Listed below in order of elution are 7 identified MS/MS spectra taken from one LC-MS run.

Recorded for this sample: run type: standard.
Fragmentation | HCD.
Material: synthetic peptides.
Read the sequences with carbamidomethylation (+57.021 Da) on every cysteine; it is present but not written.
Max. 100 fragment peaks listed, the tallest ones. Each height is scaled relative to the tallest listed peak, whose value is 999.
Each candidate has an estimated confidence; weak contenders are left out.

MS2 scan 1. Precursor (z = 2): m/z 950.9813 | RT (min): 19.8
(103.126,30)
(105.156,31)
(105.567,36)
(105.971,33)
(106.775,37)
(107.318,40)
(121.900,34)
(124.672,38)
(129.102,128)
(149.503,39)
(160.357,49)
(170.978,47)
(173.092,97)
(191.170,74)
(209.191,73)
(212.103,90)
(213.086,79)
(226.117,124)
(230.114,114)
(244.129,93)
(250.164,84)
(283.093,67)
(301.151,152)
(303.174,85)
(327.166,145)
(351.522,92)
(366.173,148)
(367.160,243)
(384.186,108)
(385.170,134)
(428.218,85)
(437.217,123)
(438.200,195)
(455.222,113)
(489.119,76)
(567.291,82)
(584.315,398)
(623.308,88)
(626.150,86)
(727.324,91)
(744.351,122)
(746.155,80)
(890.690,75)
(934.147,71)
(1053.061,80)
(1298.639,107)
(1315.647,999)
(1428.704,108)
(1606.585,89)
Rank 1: QTATALPTGTSKCPPSQR (0.90)
What each peak is: y(12)+ = 1315.647; y(5)+ = 584.315; b(3)+ = 301.151; b(4)-NH3+ = 385.170; int ATA-H2O = 226.117; y(6)+ = 744.351; b(2)+ = 230.114; b(5)-H2O+ = 455.222; b(4)-H2O+ = 384.186; int TA = 173.092; int ATA = 244.129; y(6)-NH3+ = 727.324; b(2)-H2O+ = 212.103; y(2)+ = 303.174; y(5)-NH3+ = 567.291; b(2)-NH3+ = 213.086

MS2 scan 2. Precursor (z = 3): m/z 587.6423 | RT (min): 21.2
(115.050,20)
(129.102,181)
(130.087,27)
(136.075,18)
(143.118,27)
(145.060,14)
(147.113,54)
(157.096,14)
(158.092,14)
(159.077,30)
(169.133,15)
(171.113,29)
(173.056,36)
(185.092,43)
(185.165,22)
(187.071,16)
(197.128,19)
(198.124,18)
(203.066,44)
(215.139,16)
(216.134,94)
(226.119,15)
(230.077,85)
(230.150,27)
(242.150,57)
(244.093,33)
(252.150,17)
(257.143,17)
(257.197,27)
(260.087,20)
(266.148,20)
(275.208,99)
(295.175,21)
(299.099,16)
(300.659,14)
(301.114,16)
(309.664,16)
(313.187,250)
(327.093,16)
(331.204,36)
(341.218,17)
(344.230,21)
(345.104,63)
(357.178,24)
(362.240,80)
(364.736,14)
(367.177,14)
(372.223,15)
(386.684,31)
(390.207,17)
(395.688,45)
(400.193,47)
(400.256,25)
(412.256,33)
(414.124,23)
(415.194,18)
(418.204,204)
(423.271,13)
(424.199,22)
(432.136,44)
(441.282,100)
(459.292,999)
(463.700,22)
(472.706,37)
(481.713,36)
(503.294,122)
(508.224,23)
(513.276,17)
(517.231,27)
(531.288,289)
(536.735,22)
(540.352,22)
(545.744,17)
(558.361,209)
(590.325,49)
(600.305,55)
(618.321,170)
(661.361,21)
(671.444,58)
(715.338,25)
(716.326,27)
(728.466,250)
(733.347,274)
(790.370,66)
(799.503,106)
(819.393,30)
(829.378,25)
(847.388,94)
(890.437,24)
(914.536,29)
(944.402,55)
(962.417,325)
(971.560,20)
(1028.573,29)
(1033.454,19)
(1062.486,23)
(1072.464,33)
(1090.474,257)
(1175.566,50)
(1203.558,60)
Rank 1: RSSSLSDGGDAGLVPSKK (0.99)
What each peak is: y(4)+ = 459.292; b(10)+ = 962.417; b(5)+ = 531.288; b(7)+ = 733.347; b(12)+ = 1090.474; y(7)+ = 728.466; int PSK = 313.187; y(5)+ = 558.361; b(4)+ = 418.204; y(1)-H2O+ = 129.102; b(6)+ = 618.321; a(5)+ = 503.294; y(8)+ = 799.503; y(4)-H2O+ = 441.282; y(2)+ = 275.208; int SK = 216.134; b(9)+ = 847.388; int DGG = 230.077; y(3)+ = 362.240; b(8)+ = 790.370; int DGGD = 345.104; b(13)+ = 1203.558; y(6)+ = 671.444; int AGL = 242.150; b(10)-H2O+ = 944.402; b(6)-H2O+ = 600.305; y(1)+ = 147.113; a(13)+ = 1175.566; a(6)+ = 590.325; b(4)-H2O+ = 400.193; b(8)++ = 395.688; int SD = 203.066; int PS = 185.092; b(10)-H2O++ = 472.706; int DG = 173.056; b(10)++ = 481.713; b(12)-H2O+ = 1072.464; int GDA = 244.093; int VPSK = 412.256; b(8)-H2O++ = 386.684; int DA-CO = 159.077; a(9)+ = 819.393; int GL = 171.113; y(9)+ = 914.536; y(11)+ = 1028.573; b(11)++ = 517.231; y(4)++ = 230.150; int GL-CO = 143.118; b(7)-NH3+ = 716.326; y(1)-NH3+ = 130.087; y(2)-H2O+ = 257.197; y(8)++ = 400.256; b(7)-H2O+ = 715.338; b(9)-H2O+ = 829.378; int DAGL = 357.178; a(12)+ = 1062.486; b(11)-H2O++ = 508.224; y(5)-H2O+ = 540.352; b(12)-H2O++ = 536.735; b(9)++ = 424.199; y(3)-H2O+ = 344.230; int PSK-H2O = 295.175; y(10)+ = 971.560; int SDG = 260.087; int GG = 115.050; b(5)++ = 266.148; int VP = 197.128; b(11)+ = 1033.454; b(9)-H2O++ = 415.194; int SK-H2O = 198.124; a(4)+ = 390.207; b(5)-H2O+ = 513.276; int AGLV = 341.218; b(12)++ = 545.744; b(5)-H2O++ = 257.143; int DA = 187.071; b(6)++ = 309.664; int GGDA = 301.114; int VP-CO = 169.133; y(7)++ = 364.736; b(6)-H2O++ = 300.659; int PS-CO = 157.096; int DG-CO = 145.060; b(7)++ = 367.177

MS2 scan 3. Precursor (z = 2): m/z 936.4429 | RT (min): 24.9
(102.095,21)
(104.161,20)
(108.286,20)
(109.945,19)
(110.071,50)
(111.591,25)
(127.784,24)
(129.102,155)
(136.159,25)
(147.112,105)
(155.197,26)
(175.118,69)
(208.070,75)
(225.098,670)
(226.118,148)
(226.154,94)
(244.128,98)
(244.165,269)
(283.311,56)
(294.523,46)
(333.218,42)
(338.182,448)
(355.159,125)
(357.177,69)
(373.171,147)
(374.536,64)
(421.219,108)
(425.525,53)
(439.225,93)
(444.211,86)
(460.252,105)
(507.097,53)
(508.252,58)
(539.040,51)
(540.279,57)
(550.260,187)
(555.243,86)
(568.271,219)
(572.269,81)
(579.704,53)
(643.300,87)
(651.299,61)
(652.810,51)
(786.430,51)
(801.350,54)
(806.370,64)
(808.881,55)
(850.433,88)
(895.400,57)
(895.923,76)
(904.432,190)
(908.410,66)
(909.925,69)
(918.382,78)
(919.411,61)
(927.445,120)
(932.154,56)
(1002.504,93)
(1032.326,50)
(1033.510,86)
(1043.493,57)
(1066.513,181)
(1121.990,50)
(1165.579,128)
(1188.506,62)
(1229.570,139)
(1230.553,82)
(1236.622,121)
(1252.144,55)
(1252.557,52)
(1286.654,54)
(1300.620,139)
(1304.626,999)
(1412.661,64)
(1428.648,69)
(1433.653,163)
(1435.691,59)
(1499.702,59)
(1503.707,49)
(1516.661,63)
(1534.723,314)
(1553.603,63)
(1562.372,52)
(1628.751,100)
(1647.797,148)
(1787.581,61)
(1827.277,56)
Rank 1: SHLTEPSSSGGCLVTPSR (0.90)
What each peak is: y(13)+ = 1304.626; b(2)+ = 225.098; b(3)+ = 338.182; y(15)+ = 1534.723; b(5)+ = 568.271; b(5)-H2O+ = 550.260; y(14)+ = 1433.653; y(16)+ = 1647.797; parent-H2O++ = 927.445; b(4)-H2O+ = 421.219; y(4)+ = 460.252; b(4)+ = 439.225; y(10)+ = 1033.510; y(1)+ = 175.118; b(9)-H2O+ = 908.410; b(14)+ = 1412.661; y(10)-H2O++ = 508.252; a(5)+ = 540.279; y(13)++ = 652.810; imm. H = 110.071

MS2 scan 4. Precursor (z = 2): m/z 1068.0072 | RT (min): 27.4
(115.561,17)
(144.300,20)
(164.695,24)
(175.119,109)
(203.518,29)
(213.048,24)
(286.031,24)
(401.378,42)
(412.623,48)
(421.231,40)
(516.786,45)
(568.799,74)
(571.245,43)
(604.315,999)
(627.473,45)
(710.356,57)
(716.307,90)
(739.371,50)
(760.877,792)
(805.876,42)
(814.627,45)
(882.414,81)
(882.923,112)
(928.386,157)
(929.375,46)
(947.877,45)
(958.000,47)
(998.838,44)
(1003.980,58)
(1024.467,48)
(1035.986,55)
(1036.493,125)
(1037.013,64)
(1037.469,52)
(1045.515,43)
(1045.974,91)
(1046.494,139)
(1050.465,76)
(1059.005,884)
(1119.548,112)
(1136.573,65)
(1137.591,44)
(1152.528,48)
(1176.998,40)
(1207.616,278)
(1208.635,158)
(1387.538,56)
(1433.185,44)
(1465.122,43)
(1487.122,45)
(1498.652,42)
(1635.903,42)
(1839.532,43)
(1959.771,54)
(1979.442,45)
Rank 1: ELEQDTPDAPPRPTSYYR (0.90)
What each peak is: y(10)++ = 604.315; parent-H2O++ = 1059.005; y(13)++ = 760.877; y(10)+ = 1207.616; b(8)+ = 928.386; y(9)-NH3+ = 1119.548; y(1)+ = 175.119; b(6)+ = 716.307; y(15)++ = 882.414; y(9)++ = 568.799; y(9)+ = 1136.573; y(12)++ = 710.356; y(4)-NH3+ = 571.245

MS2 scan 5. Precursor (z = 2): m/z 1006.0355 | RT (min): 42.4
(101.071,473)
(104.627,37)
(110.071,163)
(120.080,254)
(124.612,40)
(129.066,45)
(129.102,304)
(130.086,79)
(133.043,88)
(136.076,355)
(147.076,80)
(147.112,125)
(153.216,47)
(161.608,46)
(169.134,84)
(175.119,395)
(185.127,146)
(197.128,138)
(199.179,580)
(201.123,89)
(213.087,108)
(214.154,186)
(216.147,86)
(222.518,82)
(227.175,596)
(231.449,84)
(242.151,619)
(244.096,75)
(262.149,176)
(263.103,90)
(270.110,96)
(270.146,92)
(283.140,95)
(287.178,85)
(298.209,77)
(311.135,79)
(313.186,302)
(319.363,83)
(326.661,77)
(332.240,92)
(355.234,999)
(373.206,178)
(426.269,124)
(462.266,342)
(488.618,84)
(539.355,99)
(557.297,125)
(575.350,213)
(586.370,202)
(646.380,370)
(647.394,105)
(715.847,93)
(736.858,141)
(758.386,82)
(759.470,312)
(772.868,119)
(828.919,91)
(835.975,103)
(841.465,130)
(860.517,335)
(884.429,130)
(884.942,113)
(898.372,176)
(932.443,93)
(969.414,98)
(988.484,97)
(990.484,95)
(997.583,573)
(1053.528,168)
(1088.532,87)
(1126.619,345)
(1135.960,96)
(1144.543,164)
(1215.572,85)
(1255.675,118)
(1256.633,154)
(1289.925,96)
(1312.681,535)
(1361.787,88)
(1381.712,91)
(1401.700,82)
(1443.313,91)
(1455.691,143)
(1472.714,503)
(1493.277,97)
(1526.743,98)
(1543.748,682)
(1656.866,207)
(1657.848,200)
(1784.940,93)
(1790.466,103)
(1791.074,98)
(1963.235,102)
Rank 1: ILQLACGEEHTLALSISR (0.99)
What each peak is: b(3)+ = 355.234; y(14)+ = 1543.748; int LQ = 242.151; b(2)+ = 227.175; a(2)+ = 199.179; y(9)+ = 997.583; y(12)+ = 1312.681; y(13)+ = 1472.714; imm. Q = 101.071; y(1)+ = 175.119; y(6)+ = 646.380; y(10)+ = 1126.619; y(4)+ = 462.266; y(8)+ = 860.517; y(7)+ = 759.470; int QLA = 313.186; y(5)+ = 575.350; int LQ-CO = 214.154; y(2)+ = 262.149; imm. H = 110.071; int LA = 185.127; y(13)-NH3+ = 1455.691; y(13)++ = 736.858; y(16)-NH3++ = 884.429; int LQLA = 426.269; b(5)+ = 539.355; y(15)++ = 828.919; int LS = 201.123; imm. C(cam) = 133.043

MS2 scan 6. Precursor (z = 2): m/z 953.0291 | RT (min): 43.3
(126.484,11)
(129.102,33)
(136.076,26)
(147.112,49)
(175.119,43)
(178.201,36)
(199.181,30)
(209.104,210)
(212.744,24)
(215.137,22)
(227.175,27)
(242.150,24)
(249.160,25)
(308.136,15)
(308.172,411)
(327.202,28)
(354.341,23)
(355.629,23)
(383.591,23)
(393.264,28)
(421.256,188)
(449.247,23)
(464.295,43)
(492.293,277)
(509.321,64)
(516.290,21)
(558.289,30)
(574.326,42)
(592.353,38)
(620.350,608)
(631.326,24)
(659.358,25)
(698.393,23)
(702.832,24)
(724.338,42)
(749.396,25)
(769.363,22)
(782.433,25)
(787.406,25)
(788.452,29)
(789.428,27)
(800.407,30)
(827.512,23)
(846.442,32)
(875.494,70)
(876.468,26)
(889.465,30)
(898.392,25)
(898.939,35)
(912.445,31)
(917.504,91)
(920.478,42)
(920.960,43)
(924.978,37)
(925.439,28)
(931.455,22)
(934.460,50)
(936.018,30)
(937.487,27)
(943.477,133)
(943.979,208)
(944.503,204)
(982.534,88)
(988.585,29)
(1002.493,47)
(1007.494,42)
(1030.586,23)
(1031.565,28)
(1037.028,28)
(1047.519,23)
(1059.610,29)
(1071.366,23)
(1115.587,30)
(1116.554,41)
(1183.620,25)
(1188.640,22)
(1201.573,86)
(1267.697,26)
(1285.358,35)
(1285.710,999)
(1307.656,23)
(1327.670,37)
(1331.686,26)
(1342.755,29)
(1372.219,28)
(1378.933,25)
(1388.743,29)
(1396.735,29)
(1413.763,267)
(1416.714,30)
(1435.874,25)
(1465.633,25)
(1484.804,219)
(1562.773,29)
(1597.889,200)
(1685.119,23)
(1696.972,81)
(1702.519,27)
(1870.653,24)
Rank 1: AHVLAQPEAISTIAQSLR (0.99)
What each peak is: y(12)+ = 1285.710; b(6)+ = 620.350; b(3)+ = 308.172; b(5)+ = 492.293; y(13)+ = 1413.763; y(14)+ = 1484.804; b(2)+ = 209.104; parent-NH3++ = 944.503; y(15)+ = 1597.889; b(4)+ = 421.256; y(17)++ = 917.504; y(16)+ = 1696.972; y(8)+ = 875.494; y(1)+ = 175.119; a(5)+ = 464.295; y(5)+ = 574.326; a(6)+ = 592.353; b(8)+ = 846.442; y(10)+ = 1059.610; y(9)+ = 988.585; y(13)-NH3+ = 1396.735; y(7)+ = 788.452; y(12)-H2O+ = 1267.697; y(13)-H2O++ = 698.393; y(11)+ = 1188.640; int TI = 215.137

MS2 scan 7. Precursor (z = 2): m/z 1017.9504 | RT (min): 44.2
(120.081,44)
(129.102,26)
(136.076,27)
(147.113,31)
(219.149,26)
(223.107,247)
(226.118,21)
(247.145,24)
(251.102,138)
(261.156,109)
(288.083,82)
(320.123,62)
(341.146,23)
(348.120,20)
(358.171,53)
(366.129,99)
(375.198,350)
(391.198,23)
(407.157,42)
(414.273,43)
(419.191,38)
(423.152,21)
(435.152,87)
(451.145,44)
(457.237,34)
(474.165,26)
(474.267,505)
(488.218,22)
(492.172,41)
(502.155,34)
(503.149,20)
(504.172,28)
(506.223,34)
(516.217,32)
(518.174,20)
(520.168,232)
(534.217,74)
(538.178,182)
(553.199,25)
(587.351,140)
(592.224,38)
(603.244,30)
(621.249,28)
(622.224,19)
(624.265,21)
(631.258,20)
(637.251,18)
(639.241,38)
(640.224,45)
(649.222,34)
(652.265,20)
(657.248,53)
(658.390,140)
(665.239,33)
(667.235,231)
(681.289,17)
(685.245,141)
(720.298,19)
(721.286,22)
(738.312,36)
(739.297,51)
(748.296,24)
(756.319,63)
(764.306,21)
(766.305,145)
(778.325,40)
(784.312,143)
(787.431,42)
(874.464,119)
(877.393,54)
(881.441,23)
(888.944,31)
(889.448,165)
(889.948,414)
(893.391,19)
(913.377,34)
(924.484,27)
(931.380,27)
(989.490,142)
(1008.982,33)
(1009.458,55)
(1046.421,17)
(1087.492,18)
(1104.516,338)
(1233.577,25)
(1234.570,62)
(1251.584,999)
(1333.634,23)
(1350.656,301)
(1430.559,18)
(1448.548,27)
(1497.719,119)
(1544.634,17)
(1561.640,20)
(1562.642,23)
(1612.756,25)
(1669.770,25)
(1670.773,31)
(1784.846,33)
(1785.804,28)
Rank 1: SYDGDFVFDDSEAIVNNK (0.99)
What each peak is: y(11)+ = 1251.584; y(4)+ = 474.267; y(3)+ = 375.198; y(10)+ = 1104.516; y(12)+ = 1350.656; a(2)+ = 223.107; b(5)-H2O+ = 520.168; b(6)-H2O+ = 667.235; b(5)+ = 538.178; b(7)-H2O+ = 766.305; b(7)+ = 784.312; y(9)+ = 989.490; b(6)+ = 685.245; y(5)+ = 587.351; y(6)+ = 658.390; b(2)+ = 251.102; y(8)+ = 874.464; y(13)+ = 1497.719; y(2)+ = 261.156; b(3)+ = 366.129; int DGDF = 435.152; int DGD = 288.083; a(7)+ = 756.319; int GDF = 320.123; y(3)-NH3+ = 358.171; a(6)+ = 657.248; int YDGD = 451.145; imm. F = 120.081; y(7)+ = 787.431; int GDFV = 419.191; b(8)-H2O+ = 913.377; y(4)-NH3+ = 457.237; y(1)+ = 147.113; y(15)+ M+1 = 1670.773; b(13)+ = 1448.548; imm. Y = 136.076; b(8)+ = 931.380; int FV-CO = 219.149; y(1)-H2O+ = 129.102; y(15)+ = 1669.770; y(14)+ = 1612.756; y(11)-H2O+ = 1233.577; int FV = 247.145; b(14)+ M+1 = 1562.642; y(12)-NH3+ = 1333.634; b(4)+ = 423.152; b(14)+ = 1561.640; b(3)-H2O+ = 348.120; y(10)-NH3+ = 1087.492